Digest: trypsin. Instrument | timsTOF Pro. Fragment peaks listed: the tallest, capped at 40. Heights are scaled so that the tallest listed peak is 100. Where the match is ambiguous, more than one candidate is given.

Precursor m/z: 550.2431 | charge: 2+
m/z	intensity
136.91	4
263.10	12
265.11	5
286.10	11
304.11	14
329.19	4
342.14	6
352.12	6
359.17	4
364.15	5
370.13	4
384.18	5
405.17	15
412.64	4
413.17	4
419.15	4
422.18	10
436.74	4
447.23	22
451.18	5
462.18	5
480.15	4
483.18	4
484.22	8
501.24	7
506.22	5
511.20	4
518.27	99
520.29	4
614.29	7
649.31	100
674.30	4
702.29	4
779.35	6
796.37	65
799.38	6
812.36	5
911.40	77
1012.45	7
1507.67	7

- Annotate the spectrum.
  286.10 b(3)-H2O+, 304.11 b(3)+, 364.15 int TDF, 447.23 y(4)+, 451.18 b(4)+, 501.24 y(5)-NH3+, 518.27 y(5)+, 649.31 y(6)+, 779.35 y(7)-NH3+, 796.37 y(7)+, 911.40 y(8)+, 1012.45 y(9)+

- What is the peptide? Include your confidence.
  {"STDFMAANSR": 0.99}

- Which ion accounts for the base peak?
  The peak at m/z 649.31 belongs to y(6)+, i.e. the last 6 residues (MAANSR), charge 1+.

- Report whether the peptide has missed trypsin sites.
  Missed cleavages: none.

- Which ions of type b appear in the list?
  b3 and b4.

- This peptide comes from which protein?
  Heme-binding protein 2 (A0A8C9XB23, Sander lucioperca), residues 62 to 71.